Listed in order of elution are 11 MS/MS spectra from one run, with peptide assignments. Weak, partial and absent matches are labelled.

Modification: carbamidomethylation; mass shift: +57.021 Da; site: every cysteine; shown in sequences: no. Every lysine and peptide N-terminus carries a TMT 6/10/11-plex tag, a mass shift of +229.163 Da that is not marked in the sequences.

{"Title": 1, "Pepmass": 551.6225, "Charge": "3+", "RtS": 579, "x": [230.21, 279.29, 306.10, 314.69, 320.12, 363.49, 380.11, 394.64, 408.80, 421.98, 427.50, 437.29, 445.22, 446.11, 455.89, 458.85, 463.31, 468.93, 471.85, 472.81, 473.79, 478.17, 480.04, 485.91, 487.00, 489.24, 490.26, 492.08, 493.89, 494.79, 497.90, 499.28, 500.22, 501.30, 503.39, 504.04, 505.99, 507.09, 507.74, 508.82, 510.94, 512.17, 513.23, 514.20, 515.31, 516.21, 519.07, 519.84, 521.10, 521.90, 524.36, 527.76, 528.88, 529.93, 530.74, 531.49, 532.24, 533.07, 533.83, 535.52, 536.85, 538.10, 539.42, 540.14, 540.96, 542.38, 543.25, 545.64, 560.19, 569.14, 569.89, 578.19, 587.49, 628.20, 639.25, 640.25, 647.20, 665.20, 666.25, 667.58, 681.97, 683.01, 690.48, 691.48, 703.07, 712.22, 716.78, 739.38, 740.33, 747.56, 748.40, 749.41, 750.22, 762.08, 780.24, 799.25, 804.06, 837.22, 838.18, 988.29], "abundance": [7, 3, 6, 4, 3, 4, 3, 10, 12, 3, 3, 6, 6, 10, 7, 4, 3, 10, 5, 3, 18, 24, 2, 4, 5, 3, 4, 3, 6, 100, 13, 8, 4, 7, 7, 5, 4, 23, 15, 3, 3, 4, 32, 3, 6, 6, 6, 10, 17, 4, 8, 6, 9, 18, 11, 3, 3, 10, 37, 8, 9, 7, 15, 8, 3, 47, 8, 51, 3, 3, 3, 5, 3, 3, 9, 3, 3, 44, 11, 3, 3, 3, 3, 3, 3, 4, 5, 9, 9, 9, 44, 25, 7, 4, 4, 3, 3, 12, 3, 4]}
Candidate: unassigned

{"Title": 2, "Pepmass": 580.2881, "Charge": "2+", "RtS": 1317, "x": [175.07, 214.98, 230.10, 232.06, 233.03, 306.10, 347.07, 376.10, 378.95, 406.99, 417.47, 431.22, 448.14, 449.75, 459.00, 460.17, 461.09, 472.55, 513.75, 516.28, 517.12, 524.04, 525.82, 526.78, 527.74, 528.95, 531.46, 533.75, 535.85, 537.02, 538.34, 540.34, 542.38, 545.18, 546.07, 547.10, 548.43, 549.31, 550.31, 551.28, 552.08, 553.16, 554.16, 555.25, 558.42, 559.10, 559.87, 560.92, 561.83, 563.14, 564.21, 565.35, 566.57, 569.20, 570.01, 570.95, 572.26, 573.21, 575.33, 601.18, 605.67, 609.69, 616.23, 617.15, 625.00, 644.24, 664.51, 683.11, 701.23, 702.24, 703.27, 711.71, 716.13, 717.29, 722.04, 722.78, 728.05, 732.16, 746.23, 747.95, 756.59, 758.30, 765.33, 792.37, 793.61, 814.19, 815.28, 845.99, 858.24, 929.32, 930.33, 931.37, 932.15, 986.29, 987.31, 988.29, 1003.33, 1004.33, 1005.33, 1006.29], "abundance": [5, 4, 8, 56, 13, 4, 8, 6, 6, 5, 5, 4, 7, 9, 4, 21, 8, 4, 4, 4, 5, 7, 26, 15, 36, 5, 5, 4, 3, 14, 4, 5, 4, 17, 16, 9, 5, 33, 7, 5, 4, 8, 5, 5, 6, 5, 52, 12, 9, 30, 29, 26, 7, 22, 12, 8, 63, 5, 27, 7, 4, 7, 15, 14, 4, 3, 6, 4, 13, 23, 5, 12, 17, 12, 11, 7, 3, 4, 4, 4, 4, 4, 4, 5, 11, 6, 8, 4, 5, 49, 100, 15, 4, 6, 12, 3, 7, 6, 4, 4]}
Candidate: unassigned

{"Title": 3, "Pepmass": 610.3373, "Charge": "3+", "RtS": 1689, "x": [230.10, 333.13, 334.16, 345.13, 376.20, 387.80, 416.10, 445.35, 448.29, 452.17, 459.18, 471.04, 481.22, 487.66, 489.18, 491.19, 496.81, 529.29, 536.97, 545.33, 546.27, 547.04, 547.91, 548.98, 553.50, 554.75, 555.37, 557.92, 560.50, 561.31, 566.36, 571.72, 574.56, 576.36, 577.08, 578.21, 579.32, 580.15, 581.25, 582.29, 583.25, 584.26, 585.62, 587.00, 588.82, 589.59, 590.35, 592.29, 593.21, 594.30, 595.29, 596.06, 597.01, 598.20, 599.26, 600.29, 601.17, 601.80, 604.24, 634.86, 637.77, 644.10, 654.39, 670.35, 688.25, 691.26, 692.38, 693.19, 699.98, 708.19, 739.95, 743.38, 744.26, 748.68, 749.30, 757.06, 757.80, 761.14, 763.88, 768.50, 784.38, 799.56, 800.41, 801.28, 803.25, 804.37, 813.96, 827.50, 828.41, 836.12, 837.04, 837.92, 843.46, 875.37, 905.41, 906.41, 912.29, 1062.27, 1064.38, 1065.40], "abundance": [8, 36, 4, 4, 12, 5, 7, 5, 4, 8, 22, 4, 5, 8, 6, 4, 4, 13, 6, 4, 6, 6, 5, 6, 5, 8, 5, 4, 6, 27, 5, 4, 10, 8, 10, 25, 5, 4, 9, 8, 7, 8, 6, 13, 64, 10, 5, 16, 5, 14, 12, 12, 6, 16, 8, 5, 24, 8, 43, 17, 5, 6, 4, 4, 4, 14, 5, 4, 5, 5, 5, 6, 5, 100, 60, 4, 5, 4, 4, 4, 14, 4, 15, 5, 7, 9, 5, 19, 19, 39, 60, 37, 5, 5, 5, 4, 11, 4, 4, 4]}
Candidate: NKSEGFFLDASR (moderate)
Ions assigned:
748.68,b9++
604.24,p-H2O+++
333.13,y3+
561.31,y5+
459.18,b4++
828.41,b11++
634.86,b7++
691.26,b8++ or y6-NH3+
784.38,b10++
912.29,y8+
487.66,b5++

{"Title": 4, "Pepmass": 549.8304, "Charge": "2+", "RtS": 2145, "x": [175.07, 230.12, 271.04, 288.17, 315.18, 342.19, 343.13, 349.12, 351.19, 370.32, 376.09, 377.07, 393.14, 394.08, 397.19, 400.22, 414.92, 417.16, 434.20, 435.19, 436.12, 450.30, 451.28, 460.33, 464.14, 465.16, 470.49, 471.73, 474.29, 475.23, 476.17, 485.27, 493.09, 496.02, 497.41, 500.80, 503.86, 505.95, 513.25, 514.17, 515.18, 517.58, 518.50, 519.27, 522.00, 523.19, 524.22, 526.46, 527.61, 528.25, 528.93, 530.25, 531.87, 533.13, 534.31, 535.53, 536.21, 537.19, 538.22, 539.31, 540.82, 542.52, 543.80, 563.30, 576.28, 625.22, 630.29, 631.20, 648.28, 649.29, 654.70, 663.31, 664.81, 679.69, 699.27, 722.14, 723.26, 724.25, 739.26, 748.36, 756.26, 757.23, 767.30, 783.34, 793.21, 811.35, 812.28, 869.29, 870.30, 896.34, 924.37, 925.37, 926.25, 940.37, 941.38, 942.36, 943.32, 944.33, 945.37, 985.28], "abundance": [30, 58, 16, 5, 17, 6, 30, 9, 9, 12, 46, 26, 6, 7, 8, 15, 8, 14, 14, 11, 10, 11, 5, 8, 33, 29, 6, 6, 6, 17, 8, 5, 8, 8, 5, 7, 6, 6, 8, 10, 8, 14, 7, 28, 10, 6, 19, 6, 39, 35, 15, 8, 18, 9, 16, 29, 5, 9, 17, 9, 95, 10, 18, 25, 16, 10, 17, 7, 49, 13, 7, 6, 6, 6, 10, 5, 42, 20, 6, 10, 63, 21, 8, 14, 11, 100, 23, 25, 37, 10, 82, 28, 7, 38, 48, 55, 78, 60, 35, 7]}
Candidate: LGFTYLR (low)
Ions assigned:
811.35,b5+
540.82,p-H2O++
924.37,b6+
756.26,y6+
648.28,b4+
175.07,y1+
343.13,b1+
925.37,b6+ isotope
519.27,a3+
812.28,b5+ isotope
757.23,y6+ isotope
630.29,b4-H2O+
315.18,a1+
271.04,y2-NH3+
400.22,b2+
783.34,a5+
649.29,b4+ isotope
699.27,y5+
530.25,b3-NH3+
631.20,b4-H2O+ isotope
739.26,y6-NH3+
288.17,y2+

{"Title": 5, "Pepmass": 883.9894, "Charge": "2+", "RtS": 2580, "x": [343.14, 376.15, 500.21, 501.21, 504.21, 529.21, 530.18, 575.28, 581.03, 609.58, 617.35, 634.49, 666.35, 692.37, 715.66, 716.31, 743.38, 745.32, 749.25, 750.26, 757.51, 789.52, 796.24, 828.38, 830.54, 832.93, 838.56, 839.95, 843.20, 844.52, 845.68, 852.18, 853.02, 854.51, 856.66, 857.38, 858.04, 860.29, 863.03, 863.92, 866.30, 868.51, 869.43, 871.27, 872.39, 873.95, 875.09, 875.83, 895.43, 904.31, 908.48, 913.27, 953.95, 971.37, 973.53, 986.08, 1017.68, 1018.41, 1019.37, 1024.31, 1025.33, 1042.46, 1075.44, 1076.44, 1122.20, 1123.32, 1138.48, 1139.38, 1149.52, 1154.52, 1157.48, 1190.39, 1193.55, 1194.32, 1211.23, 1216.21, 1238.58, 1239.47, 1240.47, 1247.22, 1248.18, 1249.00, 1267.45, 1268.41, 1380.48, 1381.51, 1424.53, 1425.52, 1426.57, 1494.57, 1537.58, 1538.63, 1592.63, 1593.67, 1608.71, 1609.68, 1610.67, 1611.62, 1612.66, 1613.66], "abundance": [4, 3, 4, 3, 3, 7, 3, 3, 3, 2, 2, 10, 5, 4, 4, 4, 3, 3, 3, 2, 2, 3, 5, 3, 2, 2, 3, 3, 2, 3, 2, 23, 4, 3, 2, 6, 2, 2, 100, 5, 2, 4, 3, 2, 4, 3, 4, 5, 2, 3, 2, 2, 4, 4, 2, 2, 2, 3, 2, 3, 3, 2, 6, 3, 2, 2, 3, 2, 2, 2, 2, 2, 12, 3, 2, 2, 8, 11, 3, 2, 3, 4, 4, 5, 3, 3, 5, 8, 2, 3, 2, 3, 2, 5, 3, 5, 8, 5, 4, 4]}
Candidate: no confident match

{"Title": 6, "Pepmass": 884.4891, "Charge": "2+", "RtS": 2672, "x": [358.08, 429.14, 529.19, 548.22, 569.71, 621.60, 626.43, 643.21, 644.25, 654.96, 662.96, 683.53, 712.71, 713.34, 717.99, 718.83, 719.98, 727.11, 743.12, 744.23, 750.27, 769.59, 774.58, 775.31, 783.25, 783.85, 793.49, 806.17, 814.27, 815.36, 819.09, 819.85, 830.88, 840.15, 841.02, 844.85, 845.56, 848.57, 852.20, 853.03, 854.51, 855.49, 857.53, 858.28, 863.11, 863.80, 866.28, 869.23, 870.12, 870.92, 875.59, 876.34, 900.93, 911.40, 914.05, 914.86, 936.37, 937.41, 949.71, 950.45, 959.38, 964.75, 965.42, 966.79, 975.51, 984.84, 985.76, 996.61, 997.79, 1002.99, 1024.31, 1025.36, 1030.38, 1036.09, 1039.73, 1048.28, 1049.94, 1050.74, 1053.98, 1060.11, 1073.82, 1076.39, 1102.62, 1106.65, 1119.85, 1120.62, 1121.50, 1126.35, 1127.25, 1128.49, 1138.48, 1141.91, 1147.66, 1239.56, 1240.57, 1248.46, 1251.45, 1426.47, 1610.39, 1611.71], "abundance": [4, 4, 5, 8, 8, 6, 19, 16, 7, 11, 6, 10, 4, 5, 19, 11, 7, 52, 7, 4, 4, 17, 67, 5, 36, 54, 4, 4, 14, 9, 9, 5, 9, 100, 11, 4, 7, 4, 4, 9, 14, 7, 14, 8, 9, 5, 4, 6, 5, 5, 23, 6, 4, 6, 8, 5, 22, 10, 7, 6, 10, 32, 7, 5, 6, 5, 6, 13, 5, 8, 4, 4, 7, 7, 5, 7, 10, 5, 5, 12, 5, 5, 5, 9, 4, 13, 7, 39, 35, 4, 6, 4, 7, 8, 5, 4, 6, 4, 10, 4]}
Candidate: unassigned

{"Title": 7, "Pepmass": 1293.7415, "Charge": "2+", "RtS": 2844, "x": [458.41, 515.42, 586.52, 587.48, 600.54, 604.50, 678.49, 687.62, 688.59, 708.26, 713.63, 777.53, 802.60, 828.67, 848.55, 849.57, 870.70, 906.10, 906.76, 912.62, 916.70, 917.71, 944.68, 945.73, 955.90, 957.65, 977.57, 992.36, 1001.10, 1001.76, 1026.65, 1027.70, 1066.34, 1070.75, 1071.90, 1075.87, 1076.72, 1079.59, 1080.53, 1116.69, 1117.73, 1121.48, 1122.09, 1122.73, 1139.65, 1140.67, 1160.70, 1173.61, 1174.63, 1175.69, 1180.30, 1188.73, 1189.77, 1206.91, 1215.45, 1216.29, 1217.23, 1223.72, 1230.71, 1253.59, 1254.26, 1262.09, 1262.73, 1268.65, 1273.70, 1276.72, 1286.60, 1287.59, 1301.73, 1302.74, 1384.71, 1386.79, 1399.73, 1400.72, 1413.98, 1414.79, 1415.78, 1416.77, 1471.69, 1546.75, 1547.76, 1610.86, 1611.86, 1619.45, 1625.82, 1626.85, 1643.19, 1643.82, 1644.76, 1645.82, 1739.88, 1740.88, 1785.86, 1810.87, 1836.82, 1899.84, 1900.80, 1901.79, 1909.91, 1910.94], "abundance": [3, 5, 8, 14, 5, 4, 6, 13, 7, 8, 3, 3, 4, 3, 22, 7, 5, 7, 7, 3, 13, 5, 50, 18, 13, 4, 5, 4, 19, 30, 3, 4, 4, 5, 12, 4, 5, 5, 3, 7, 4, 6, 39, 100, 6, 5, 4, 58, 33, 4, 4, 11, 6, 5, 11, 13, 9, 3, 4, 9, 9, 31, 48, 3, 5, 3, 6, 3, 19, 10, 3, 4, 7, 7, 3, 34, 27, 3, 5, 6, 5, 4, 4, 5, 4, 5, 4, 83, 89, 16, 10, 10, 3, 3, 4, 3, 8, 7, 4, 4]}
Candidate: ILQEAQNLM[Oxidation]ALTNVDTPLK (very low)
Ions assigned:
1122.73,y18++ or b8-NH3+
687.62,y4+
586.52,y3+
688.59,y4+ isotope
1116.69,y8+
1286.60,b9+
1139.65,b8+
1140.67,b8+ isotope
1117.73,y8+ isotope
802.60,y5+
1026.65,b7+
713.63,b4+
1268.65,b9-H2O+
1287.59,b9+ isotope
912.62,b6+

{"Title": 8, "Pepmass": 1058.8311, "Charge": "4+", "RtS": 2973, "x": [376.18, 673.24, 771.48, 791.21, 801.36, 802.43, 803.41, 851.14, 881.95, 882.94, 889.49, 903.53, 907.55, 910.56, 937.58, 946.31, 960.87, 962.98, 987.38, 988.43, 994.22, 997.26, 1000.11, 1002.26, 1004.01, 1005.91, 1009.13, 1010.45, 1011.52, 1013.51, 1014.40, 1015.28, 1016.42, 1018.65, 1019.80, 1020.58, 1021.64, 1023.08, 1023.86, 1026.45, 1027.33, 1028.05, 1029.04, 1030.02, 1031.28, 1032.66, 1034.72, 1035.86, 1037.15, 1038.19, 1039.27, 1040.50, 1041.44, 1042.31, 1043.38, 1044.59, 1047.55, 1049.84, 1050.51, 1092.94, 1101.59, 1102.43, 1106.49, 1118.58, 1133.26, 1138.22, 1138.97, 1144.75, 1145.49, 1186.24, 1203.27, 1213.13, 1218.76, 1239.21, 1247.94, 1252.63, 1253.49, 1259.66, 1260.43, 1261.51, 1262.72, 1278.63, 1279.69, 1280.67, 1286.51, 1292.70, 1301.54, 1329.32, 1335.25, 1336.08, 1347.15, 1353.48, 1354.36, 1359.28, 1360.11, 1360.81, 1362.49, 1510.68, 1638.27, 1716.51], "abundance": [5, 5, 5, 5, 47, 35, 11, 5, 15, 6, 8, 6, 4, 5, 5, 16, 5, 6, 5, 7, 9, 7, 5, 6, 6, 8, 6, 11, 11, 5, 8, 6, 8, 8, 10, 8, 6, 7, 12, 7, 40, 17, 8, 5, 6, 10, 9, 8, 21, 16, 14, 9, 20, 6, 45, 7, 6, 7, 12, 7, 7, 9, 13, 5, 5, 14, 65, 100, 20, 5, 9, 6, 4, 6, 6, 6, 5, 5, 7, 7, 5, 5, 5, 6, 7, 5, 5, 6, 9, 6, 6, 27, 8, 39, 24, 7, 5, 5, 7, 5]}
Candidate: not identified

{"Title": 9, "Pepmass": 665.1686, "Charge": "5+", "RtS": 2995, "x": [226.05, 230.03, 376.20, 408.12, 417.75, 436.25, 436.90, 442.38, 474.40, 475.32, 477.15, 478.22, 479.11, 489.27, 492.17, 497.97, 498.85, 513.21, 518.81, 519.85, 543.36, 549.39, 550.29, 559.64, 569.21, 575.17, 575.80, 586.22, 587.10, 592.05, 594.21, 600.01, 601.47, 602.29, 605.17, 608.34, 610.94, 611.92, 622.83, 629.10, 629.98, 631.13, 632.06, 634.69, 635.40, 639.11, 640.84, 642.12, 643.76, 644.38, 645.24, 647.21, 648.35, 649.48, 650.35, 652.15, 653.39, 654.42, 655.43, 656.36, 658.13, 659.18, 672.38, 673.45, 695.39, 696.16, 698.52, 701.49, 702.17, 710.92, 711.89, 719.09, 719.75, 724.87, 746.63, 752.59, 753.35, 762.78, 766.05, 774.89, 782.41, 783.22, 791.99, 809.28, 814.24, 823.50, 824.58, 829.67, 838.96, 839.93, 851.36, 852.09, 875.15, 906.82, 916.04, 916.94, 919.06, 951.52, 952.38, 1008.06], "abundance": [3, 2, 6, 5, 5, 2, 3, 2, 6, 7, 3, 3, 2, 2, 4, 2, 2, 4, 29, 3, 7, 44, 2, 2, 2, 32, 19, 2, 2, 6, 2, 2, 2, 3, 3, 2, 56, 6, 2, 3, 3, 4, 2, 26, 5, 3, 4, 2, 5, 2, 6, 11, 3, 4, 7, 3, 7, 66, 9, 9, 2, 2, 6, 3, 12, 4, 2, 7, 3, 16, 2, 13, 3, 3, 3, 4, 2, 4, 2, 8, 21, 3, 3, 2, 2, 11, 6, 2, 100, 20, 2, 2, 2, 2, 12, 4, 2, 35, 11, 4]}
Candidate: no confident match

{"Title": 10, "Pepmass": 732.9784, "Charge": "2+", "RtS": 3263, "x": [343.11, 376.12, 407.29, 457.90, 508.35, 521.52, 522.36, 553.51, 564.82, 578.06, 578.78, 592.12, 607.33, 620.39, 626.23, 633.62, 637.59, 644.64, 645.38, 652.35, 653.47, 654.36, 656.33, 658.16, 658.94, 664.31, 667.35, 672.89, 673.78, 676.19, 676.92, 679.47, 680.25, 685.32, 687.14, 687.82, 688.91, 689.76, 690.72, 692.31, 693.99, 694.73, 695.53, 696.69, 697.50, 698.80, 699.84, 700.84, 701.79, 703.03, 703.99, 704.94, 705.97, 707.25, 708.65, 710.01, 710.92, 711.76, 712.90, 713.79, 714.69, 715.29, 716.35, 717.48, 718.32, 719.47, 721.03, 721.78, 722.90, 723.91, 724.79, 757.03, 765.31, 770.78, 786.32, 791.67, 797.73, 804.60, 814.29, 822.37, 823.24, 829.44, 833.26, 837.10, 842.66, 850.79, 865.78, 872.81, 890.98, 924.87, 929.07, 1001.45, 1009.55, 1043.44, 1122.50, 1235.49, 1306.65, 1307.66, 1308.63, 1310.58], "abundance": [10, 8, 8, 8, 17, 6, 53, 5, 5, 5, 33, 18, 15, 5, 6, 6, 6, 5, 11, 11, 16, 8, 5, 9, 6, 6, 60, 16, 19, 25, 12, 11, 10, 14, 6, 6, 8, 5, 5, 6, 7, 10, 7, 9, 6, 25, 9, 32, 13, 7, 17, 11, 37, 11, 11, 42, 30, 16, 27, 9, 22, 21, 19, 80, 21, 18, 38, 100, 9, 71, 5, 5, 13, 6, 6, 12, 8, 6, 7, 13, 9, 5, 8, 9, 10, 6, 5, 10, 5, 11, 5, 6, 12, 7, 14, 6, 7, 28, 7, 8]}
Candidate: unidentified

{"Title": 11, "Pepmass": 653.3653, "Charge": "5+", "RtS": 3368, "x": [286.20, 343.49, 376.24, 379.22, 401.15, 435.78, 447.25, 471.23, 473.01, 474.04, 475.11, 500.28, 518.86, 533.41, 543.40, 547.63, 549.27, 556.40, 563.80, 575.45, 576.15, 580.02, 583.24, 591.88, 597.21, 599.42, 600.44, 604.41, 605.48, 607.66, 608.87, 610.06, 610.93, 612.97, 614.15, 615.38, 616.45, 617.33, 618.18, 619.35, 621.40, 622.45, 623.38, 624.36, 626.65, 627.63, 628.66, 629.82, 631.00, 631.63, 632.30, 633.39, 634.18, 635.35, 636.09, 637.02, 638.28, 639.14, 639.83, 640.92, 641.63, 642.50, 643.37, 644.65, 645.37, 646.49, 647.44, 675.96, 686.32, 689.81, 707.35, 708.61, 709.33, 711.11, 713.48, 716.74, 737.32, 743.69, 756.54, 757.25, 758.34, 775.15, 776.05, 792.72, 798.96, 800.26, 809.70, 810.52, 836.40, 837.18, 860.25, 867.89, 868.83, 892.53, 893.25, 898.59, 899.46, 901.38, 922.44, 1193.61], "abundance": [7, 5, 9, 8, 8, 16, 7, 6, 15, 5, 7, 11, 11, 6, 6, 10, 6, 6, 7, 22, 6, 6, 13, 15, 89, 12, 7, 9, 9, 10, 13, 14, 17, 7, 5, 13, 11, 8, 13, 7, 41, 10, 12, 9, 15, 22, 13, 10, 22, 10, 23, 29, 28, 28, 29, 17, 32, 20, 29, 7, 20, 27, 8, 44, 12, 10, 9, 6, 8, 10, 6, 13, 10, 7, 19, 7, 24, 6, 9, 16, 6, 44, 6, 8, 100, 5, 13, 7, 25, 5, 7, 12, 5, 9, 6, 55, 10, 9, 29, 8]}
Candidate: unknown

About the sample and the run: In terms of species, the sample is from Homo sapiens. Proteomes of 54 non-small cell lung cancer cell lines, classed by measured migration speed, were profiled to find genes whose expression differs between fast- and slow-migrating cells. Cell lines were multiplexed with TMT10plex together with a pooled reference, and each plex was fractionated before LC-MS. Recorded for this sample: material: cultured cells (cell lysate); medium: RPMI with 10% FBS. The protease used was trypsin. Recorded with CID fragmentation (instrument: Orbitrap Fusion Lumos). Fragment masses are of low resolution, good to about 0.5 m/z.